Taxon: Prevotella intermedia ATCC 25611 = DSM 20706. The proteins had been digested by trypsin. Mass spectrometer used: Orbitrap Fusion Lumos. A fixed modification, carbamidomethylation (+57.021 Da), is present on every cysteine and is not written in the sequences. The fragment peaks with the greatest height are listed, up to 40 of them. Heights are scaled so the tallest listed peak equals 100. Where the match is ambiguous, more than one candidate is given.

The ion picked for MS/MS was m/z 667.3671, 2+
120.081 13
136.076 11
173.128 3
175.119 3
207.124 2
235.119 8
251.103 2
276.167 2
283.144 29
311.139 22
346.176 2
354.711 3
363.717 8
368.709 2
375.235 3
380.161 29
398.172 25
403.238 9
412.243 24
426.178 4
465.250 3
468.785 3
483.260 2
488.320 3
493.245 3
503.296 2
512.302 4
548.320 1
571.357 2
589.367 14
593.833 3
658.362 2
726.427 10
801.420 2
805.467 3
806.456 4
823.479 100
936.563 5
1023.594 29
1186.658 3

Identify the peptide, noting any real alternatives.
* FYSLPHTIVTR, probability 99%

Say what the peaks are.
| m/z | ion |
|---|---|
| 823.479 | y7 |
| 1023.594 | y9 |
| 380.161 | b3-H2O |
| 283.144 | a2 |
| 398.172 | b3 |
| 412.243 | y7²⁺ |
| 311.139 | b2 |
| 589.367 | y5 |
| 120.081 | F immonium |
| 136.076 | Y immonium |
| 726.427 | y6 |
| 403.238 | y7-H2O²⁺ |
| 235.119 | internal PH |
| 363.717 | y6²⁺ |
| 936.563 | y8 |
| 512.302 | y9²⁺ |
| 806.456 | y7-NH3 |
| 488.320 | y4 |
| 593.833 | y10²⁺ |
| 175.119 | y1 |
| 375.235 | y3 |
| 354.711 | y6-H2O²⁺ |
| 1186.658 | y10 |
| 805.467 | y7-H2O |
| 468.785 | y8²⁺ |
| 493.245 | b4-H2O |
| 658.362 | precursor-H2O²⁺ |
| 251.103 | internal YS |
| 571.357 | y5-H2O |
| 503.296 | y9-H2O²⁺ |
| 276.167 | y2 |
| 207.124 | internal PH-CO |
| 548.320 | internal PHTIV |

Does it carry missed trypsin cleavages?
No missed cleavages.

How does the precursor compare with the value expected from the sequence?
Using the theoretical m/z of 667.3668, one obtains an error of +0.5 ppm.